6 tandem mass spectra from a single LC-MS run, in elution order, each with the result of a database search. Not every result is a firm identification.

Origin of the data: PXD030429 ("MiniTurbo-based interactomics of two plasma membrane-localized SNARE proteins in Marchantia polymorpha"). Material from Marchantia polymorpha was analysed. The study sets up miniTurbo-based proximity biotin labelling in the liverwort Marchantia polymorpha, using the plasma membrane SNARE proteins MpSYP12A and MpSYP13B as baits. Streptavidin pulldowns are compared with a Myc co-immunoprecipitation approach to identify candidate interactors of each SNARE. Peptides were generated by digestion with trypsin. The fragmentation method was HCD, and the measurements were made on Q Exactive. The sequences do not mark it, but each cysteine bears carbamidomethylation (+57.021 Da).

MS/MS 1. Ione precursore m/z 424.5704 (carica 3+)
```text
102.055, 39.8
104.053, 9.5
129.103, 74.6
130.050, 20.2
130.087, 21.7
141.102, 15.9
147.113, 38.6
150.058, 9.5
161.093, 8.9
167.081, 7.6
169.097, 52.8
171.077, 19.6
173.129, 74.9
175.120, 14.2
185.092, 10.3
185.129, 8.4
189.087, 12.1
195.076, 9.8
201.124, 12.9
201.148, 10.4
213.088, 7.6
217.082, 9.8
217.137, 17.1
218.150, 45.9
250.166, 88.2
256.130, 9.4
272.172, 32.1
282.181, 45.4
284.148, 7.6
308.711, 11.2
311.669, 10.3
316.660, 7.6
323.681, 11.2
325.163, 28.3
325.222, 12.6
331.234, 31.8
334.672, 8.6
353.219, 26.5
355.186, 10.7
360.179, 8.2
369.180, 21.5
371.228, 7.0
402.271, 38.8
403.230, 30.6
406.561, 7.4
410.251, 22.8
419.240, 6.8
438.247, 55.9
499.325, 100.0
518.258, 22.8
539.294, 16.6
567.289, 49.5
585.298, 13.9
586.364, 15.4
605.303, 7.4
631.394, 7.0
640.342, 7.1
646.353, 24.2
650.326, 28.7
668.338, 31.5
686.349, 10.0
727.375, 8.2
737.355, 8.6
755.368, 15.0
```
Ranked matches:
1. EGRLETSPALAK, probability 99%
Modifications: none
Formula: C54H94N16O19
Theoretical neutral mass: 1270.6881 Da
Mass error: +1.0 ppm
Intensity explained: 64%
Cleavages seen: 7 of 11
Measured neutral mass: 1270.689 Da
Residues whose order the peaks leave open: E1-E5
Matched peaks:
```text
102.055, 39.8 [a(1)]
104.053, 9.5 [n/a]
129.103, 74.6 [y(1)-H2O]
130.050, 20.2 [n/a]
130.087, 21.7 [y(1)-NH3]
141.102, 15.9 [int. PA-CO]
147.113, 38.6 [y(1)]
150.058, 9.5 [n/a]
161.093, 8.9 [int. TS-CO]
167.081, 7.6 [int. SP-H2O]
169.097, 52.8 [int. PA]
171.077, 19.6 [int. TS-H2O]
173.129, 74.9 [n/a]
175.120, 14.2 [n/a]
185.092, 10.3 [int. SP]
185.129, 8.4 [int. AL]
189.087, 12.1 [int. TS]
195.076, 9.8 [n/a]
201.124, 12.9 [y(2)-NH3]
201.148, 10.4 [n/a]
213.088, 7.6 [n/a]
217.082, 9.8 [n/a]
217.137, 17.1 [n/a]
218.150, 45.9 [y(2)]
250.166, 88.2 [y(5)++]
256.130, 9.4 [int. SPA]
272.172, 32.1 [n/a]
282.181, 45.4 [int. PAL]
284.148, 7.6 [b(5)-H2O++]
308.711, 11.2 [n/a]
311.669, 10.3 [n/a]
316.660, 7.6 [n/a]
323.681, 11.2 [n/a]
325.163, 28.3 [b(3)-H2O]
325.222, 12.6 [n/a]
331.234, 31.8 [y(3)]
334.672, 8.6 [b(6)-H2O++]
353.219, 26.5 [int. PALA]
355.186, 10.7 [n/a]
360.179, 8.2 [n/a]
369.180, 21.5 [n/a]
371.228, 7.0 [n/a]
402.271, 38.8 [y(4)]
403.230, 30.6 [n/a]
406.561, 7.4 [n/a]
410.251, 22.8 [n/a]
419.240, 6.8 [n/a]
438.247, 55.9 [b(4)-H2O]
499.325, 100.0 [y(5)]
518.258, 22.8 [n/a]
539.294, 16.6 [n/a]
567.289, 49.5 [b(5)-H2O]
585.298, 13.9 [b(5)]
586.364, 15.4 [n/a]
605.303, 7.4 [n/a]
631.394, 7.0 [n/a]
640.342, 7.1 [n/a]
646.353, 24.2 [n/a]
650.326, 28.7 [n/a]
668.338, 31.5 [b(6)-H2O]
686.349, 10.0 [b(6)]
727.375, 8.2 [n/a]
737.355, 8.6 [n/a]
755.368, 15.0 [b(7)-H2O]
```

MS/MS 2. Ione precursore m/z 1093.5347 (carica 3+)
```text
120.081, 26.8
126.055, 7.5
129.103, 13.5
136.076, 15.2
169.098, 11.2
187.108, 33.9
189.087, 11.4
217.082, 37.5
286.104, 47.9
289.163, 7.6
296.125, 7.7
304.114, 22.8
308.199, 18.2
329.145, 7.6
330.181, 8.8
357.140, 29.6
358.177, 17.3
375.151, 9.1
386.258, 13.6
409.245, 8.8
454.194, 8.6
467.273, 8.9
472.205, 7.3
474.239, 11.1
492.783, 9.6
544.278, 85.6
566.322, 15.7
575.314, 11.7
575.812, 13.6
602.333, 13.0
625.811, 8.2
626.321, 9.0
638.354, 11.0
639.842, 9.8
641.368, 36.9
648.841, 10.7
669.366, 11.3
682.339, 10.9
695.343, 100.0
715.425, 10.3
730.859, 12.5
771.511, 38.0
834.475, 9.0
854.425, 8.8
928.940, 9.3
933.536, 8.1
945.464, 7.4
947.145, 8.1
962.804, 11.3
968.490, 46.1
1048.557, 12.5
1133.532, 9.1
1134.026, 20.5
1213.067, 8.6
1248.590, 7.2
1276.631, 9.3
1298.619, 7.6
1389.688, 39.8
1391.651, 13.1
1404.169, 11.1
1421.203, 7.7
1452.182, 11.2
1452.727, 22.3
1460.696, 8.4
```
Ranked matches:
1. SESAPPITAGTPVVDTFM[Oxidation]APPSYDDIKANGGR with an M+1 precursor, probability 90%
Modifications: oxidation on M18
Formula: C142H221N37O50S
Theoretical neutral mass: 3276.5609 Da
Intensity explained: 47%
Cleavages seen: 14 of 31
Measured neutral mass: 3277.582 Da (M+1 peak)
Residues whose order the peaks leave open: S1-E2, P6-I7, T8-A9, G10-T11, P12-M18, P20-Y23, A28-N29, G30-R32
Matched peaks:
```text
120.081, 26.8 [imm F]
126.055, 7.5 [n/a]
129.103, 13.5 [n/a]
136.076, 15.2 [imm Y]
169.098, 11.2 [int. AP]
187.108, 33.9 [n/a]
189.087, 11.4 [a(2)]
217.082, 37.5 [b(2)]
286.104, 47.9 [b(3)-H2O]
289.163, 7.6 [y(3)]
296.125, 7.7 [n/a]
304.114, 22.8 [b(3)]
308.199, 18.2 [int. PPI]
329.145, 7.6 [n/a]
330.181, 8.8 [n/a]
357.140, 29.6 [b(4)-H2O]
358.177, 17.3 [n/a]
375.151, 9.1 [b(4)]
386.258, 13.6 [n/a]
409.245, 8.8 [int. PPIT]
454.194, 8.6 [b(5)-H2O]
467.273, 8.9 [n/a]
472.205, 7.3 [b(5)]
474.239, 11.1 [y(5)]
492.783, 9.6 [n/a]
544.278, 85.6 [n/a]
566.322, 15.7 [n/a]
575.314, 11.7 [n/a]
575.812, 13.6 [n/a]
602.333, 13.0 [y(6)]
625.811, 8.2 [n/a]
626.321, 9.0 [n/a]
638.354, 11.0 [n/a]
639.842, 9.8 [n/a]
641.368, 36.9 [n/a]
648.841, 10.7 [n/a]
669.366, 11.3 [n/a]
682.339, 10.9 [b(7)]
695.343, 100.0 [y(13)++]
715.425, 10.3 [y(7)]
730.859, 12.5 [y(14)++]
771.511, 38.0 [n/a]
834.475, 9.0 [n/a]
854.425, 8.8 [b(9)]
928.940, 9.3 [n/a]
933.536, 8.1 [n/a]
945.464, 7.4 [y(9)]
947.145, 8.1 [n/a]
962.804, 11.3 [n/a]
968.490, 46.1 [n/a]
1048.557, 12.5 [n/a]
1133.532, 9.1 [y(21)++]
1134.026, 20.5 [y(21)++ 13C]
1213.067, 8.6 [n/a]
1248.590, 7.2 [n/a]
1276.631, 9.3 [n/a]
1298.619, 7.6 [y(25)++]
1389.688, 39.8 [y(13)]
1391.651, 13.1 [n/a]
1404.169, 11.1 [n/a]
1421.203, 7.7 [n/a]
1452.182, 11.2 [n/a]
1452.727, 22.3 [n/a]
1460.696, 8.4 [y(14)]
```

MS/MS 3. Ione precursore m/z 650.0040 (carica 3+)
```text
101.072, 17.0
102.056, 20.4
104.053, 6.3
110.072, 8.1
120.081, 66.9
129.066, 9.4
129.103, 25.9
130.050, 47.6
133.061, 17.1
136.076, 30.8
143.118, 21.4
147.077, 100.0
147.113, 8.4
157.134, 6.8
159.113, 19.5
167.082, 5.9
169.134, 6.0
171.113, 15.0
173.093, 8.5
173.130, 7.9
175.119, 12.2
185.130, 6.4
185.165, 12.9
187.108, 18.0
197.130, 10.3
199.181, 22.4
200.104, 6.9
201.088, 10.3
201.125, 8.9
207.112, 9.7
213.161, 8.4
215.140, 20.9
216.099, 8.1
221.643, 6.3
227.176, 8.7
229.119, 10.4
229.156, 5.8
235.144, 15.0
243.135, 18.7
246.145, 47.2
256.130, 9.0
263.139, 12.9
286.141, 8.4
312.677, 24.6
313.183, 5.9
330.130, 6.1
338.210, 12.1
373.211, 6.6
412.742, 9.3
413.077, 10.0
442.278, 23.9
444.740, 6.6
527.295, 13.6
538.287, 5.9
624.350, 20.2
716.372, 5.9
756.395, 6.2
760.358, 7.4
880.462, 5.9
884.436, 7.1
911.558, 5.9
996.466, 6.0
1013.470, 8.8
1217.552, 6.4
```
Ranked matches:
1. ELLAEEAQEFGLSSVVVQ, probability 90%
Modifications: none
Formula: C86H138N20O31
Theoretical neutral mass: 1946.9837 Da
Mass error: +3.3 ppm
Intensity explained: 43%
Cleavages seen: 5 of 17
Measured neutral mass: 1946.990 Da
Residues whose order the peaks leave open: E1-L2, L3-Q8, F10-V16
Matched peaks:
```text
101.072, 17.0 [imm Q]
102.056, 20.4 [a(1)]
104.053, 6.3 [n/a]
110.072, 8.1 [n/a]
120.081, 66.9 [imm F]
129.066, 9.4 [y(1)-H2O]
129.103, 25.9 [n/a]
130.050, 47.6 [y(1)-NH3]
133.061, 17.1 [n/a]
136.076, 30.8 [n/a]
143.118, 21.4 [n/a]
147.077, 100.0 [y(1)]
147.113, 8.4 [n/a]
157.134, 6.8 [n/a]
159.113, 19.5 [n/a]
167.082, 5.9 [n/a]
169.134, 6.0 [n/a]
171.113, 15.0 [n/a]
173.093, 8.5 [n/a]
173.130, 7.9 [n/a]
175.119, 12.2 [n/a]
185.130, 6.4 [n/a]
185.165, 12.9 [n/a]
187.108, 18.0 [n/a]
197.130, 10.3 [n/a]
199.181, 22.4 [n/a]
200.104, 6.9 [n/a]
201.088, 10.3 [n/a]
201.125, 8.9 [n/a]
207.112, 9.7 [n/a]
213.161, 8.4 [n/a]
215.140, 20.9 [a(2)]
216.099, 8.1 [n/a]
221.643, 6.3 [n/a]
227.176, 8.7 [n/a]
229.119, 10.4 [y(2)-NH3]
229.156, 5.8 [n/a]
235.144, 15.0 [n/a]
243.135, 18.7 [b(2)]
246.145, 47.2 [y(2)]
256.130, 9.0 [n/a]
263.139, 12.9 [n/a]
286.141, 8.4 [n/a]
312.677, 24.6 [n/a]
313.183, 5.9 [n/a]
330.130, 6.1 [int. AEE]
338.210, 12.1 [b(3)-H2O]
373.211, 6.6 [int. SSVV]
412.742, 9.3 [n/a]
413.077, 10.0 [n/a]
442.278, 23.9 [n/a]
444.740, 6.6 [n/a]
527.295, 13.6 [n/a]
538.287, 5.9 [b(5)-H2O]
624.350, 20.2 [n/a]
716.372, 5.9 [n/a]
756.395, 6.2 [n/a]
760.358, 7.4 [n/a]
880.462, 5.9 [n/a]
884.436, 7.1 [b(8)]
911.558, 5.9 [n/a]
996.466, 6.0 [n/a]
1013.470, 8.8 [b(9)]
1217.552, 6.4 [n/a]
```

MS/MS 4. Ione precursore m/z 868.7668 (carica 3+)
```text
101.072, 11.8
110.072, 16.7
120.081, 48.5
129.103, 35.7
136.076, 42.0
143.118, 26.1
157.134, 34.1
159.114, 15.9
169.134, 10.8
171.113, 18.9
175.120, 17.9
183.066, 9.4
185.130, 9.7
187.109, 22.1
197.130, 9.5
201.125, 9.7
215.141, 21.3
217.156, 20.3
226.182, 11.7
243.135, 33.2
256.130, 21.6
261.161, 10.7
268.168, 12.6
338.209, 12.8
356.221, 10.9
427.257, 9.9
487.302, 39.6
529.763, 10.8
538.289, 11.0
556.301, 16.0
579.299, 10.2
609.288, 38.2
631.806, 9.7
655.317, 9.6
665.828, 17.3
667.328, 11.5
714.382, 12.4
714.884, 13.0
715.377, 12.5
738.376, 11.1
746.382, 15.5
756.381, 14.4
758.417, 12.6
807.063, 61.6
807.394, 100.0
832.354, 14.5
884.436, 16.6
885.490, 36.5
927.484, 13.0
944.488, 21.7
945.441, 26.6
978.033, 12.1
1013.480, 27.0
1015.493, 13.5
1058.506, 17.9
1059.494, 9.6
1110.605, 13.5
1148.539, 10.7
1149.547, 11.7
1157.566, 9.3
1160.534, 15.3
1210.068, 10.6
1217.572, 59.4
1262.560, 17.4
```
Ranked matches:
1. ALPGGQETDFILVSCAGEGVDPSKR with an M+1 precursor, probability 75%
Measured neutral mass: 2603.279 Da (M+1 peak)
Matched peaks:
```text
101.072, 11.8 [imm Q]
110.072, 16.7 [n/a]
120.081, 48.5 [imm F]
129.103, 35.7 [n/a]
136.076, 42.0 [n/a]
143.118, 26.1 [n/a]
157.134, 34.1 [a(2)]
159.114, 15.9 [n/a]
169.134, 10.8 [n/a]
171.113, 18.9 [n/a]
175.120, 17.9 [y(1)]
183.066, 9.4 [n/a]
185.130, 9.7 [b(2)]
187.109, 22.1 [n/a]
197.130, 9.5 [n/a]
201.125, 9.7 [n/a]
215.141, 21.3 [n/a]
217.156, 20.3 [n/a]
226.182, 11.7 [n/a]
243.135, 33.2 [n/a]
256.130, 21.6 [n/a]
261.161, 10.7 [n/a]
268.168, 12.6 [n/a]
338.209, 12.8 [n/a]
356.221, 10.9 [n/a]
427.257, 9.9 [n/a]
487.302, 39.6 [y(4)]
529.763, 10.8 [n/a]
538.289, 11.0 [n/a]
556.301, 16.0 [n/a]
579.299, 10.2 [n/a]
609.288, 38.2 [n/a]
631.806, 9.7 [n/a]
655.317, 9.6 [n/a]
665.828, 17.3 [n/a]
667.328, 11.5 [n/a]
714.382, 12.4 [n/a]
714.884, 13.0 [n/a]
715.377, 12.5 [n/a]
738.376, 11.1 [n/a]
746.382, 15.5 [n/a]
756.381, 14.4 [n/a]
758.417, 12.6 [y(7)]
807.063, 61.6 [y(23)+++]
807.394, 100.0 [y(23)+++ 13C]
832.354, 14.5 [n/a]
884.436, 16.6 [n/a]
885.490, 36.5 [n/a]
927.484, 13.0 [n/a]
944.488, 21.7 [y(9)]
945.441, 26.6 [n/a]
978.033, 12.1 [n/a]
1013.480, 27.0 [n/a]
1015.493, 13.5 [n/a]
1058.506, 17.9 [n/a]
1059.494, 9.6 [n/a]
1110.605, 13.5 [n/a]
1148.539, 10.7 [n/a]
1149.547, 11.7 [n/a]
1157.566, 9.3 [n/a]
1160.534, 15.3 [n/a]
1210.068, 10.6 [y(23)++]
1217.572, 59.4 [n/a]
1262.560, 17.4 [n/a]
```

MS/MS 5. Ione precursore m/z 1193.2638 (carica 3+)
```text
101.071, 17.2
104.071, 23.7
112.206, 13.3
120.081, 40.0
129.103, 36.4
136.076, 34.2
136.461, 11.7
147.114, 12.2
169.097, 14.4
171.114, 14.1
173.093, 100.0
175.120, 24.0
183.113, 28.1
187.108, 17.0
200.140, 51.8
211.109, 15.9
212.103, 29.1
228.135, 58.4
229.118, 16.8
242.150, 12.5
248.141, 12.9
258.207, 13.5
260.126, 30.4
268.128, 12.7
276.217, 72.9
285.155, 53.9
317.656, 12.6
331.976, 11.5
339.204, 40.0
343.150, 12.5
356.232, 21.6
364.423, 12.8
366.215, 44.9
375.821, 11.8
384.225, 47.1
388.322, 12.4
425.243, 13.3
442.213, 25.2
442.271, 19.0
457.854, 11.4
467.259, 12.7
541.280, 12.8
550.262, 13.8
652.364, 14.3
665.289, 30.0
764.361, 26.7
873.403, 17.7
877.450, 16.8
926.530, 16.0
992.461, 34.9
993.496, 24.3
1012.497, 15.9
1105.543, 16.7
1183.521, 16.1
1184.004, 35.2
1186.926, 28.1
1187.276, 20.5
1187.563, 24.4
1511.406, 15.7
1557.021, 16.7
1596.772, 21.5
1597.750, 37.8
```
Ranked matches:
1. QVGVPNMVVFLNKEDQVDDTELLDLVDM[Oxidation]EVR with an M+2 precursor, probability 90%
Modifications: oxidation on M28
Formula: C154H251N39O54S2
Theoretical neutral mass: 3574.7535 Da
Intensity explained: 42%
Cleavages seen: 10 of 30
Measured neutral mass: 3576.770 Da (M+2 peak)
Residues whose order the peaks leave open: Q1-V2, P5-L22, M28-V30
Matched peaks:
```text
101.071, 17.2 [a(1)]
104.071, 23.7 [n/a]
112.206, 13.3 [n/a]
120.081, 40.0 [imm F]
129.103, 36.4 [n/a]
136.076, 34.2 [n/a]
136.461, 11.7 [n/a]
147.114, 12.2 [n/a]
169.097, 14.4 [n/a]
171.114, 14.1 [n/a]
173.093, 100.0 [n/a]
175.120, 24.0 [y(1)]
183.113, 28.1 [n/a]
187.108, 17.0 [n/a]
200.140, 51.8 [a(2)]
211.109, 15.9 [b(2)-NH3]
212.103, 29.1 [n/a]
228.135, 58.4 [b(2)]
229.118, 16.8 [n/a]
242.150, 12.5 [n/a]
248.141, 12.9 [n/a]
258.207, 13.5 [n/a]
260.126, 30.4 [n/a]
268.128, 12.7 [b(3)-NH3]
276.217, 72.9 [n/a]
285.155, 53.9 [b(3)]
317.656, 12.6 [n/a]
331.976, 11.5 [n/a]
339.204, 40.0 [n/a]
343.150, 12.5 [n/a]
356.232, 21.6 [a(4)]
364.423, 12.8 [n/a]
366.215, 44.9 [b(4)-H2O]
375.821, 11.8 [n/a]
384.225, 47.1 [b(4)]
388.322, 12.4 [n/a]
425.243, 13.3 [n/a]
442.213, 25.2 [int. VPNM]
442.271, 19.0 [n/a]
457.854, 11.4 [n/a]
467.259, 12.7 [n/a]
541.280, 12.8 [int. PNMVV]
550.262, 13.8 [y(4)]
652.364, 14.3 [n/a]
665.289, 30.0 [y(5)]
764.361, 26.7 [y(6)]
873.403, 17.7 [n/a]
877.450, 16.8 [y(7)]
926.530, 16.0 [n/a]
992.461, 34.9 [y(8)]
993.496, 24.3 [n/a]
1012.497, 15.9 [n/a]
1105.543, 16.7 [y(9)]
1183.521, 16.1 [n/a]
1184.004, 35.2 [n/a]
1186.926, 28.1 [p-NH3+++]
1187.276, 20.5 [n/a]
1187.563, 24.4 [y(20)-H2O++]
1511.406, 15.7 [n/a]
1557.021, 16.7 [n/a]
1596.772, 21.5 [y(27)++]
1597.750, 37.8 [n/a]
```

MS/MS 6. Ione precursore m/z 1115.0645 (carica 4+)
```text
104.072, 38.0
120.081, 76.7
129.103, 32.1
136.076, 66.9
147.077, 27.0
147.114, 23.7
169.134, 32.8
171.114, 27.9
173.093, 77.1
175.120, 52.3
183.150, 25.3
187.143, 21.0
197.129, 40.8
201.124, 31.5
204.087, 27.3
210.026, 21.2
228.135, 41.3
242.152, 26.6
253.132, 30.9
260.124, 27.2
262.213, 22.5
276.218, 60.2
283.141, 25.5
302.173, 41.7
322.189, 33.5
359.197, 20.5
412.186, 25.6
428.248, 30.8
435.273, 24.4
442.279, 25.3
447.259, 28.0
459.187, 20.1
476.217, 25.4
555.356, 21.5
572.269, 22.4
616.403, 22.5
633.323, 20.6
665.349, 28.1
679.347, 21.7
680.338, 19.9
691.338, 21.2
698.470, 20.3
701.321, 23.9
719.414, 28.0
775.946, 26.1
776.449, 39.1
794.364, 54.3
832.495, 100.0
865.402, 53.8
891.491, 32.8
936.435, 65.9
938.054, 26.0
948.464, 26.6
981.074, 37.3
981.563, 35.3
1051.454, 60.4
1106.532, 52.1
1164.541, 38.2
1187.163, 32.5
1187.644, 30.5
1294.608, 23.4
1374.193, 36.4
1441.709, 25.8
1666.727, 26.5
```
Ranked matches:
1. FVSLIKSDPVIHTLLPLSPQGEVCDINGTCLDAADDELFR with an M+2 precursor, probability 80%
2. FVSLIKSDPVIHTLLPLSPQGEVCDIN[Deamidated]GTCLDAADDELFR with an M+1 precursor, probability 5%
The extra dalton could be deamidation or an isotope peak.
Measured neutral mass: 4456.229 Da (M+2 peak)
Matched peaks (first sequence):
```text
104.072, 38.0 [n/a]
120.081, 76.7 [imm F]
129.103, 32.1 [n/a]
136.076, 66.9 [n/a]
147.077, 27.0 [n/a]
147.114, 23.7 [n/a]
169.134, 32.8 [n/a]
171.114, 27.9 [n/a]
173.093, 77.1 [n/a]
175.120, 52.3 [y(1)]
183.150, 25.3 [n/a]
187.143, 21.0 [n/a]
197.129, 40.8 [n/a]
201.124, 31.5 [n/a]
204.087, 27.3 [n/a]
210.026, 21.2 [n/a]
228.135, 41.3 [n/a]
242.152, 26.6 [n/a]
253.132, 30.9 [n/a]
260.124, 27.2 [n/a]
262.213, 22.5 [n/a]
276.218, 60.2 [n/a]
283.141, 25.5 [int. PQG]
302.173, 41.7 [n/a]
322.189, 33.5 [y(2)]
359.197, 20.5 [n/a]
412.186, 25.6 [n/a]
428.248, 30.8 [n/a]
435.273, 24.4 [y(3)]
442.279, 25.3 [n/a]
447.259, 28.0 [b(4)]
459.187, 20.1 [n/a]
476.217, 25.4 [n/a]
555.356, 21.5 [n/a]
572.269, 22.4 [n/a]
616.403, 22.5 [n/a]
633.323, 20.6 [n/a]
665.349, 28.1 [n/a]
679.347, 21.7 [y(5)]
680.338, 19.9 [n/a]
691.338, 21.2 [n/a]
698.470, 20.3 [n/a]
701.321, 23.9 [n/a]
719.414, 28.0 [b(13)++]
775.946, 26.1 [b(14)++]
776.449, 39.1 [b(14)++ 13C]
794.364, 54.3 [y(6)]
832.495, 100.0 [b(15)++]
865.402, 53.8 [y(7)]
891.491, 32.8 [n/a]
936.435, 65.9 [y(8)]
938.054, 26.0 [n/a]
948.464, 26.6 [n/a]
981.074, 37.3 [b(18)++]
981.563, 35.3 [n/a]
1051.454, 60.4 [y(9)]
1106.532, 52.1 [n/a]
1164.541, 38.2 [y(10)]
1187.163, 32.5 [n/a]
1187.644, 30.5 [n/a]
1294.608, 23.4 [n/a]
1374.193, 36.4 [n/a]
1441.709, 25.8 [n/a]
1666.727, 26.5 [n/a]
```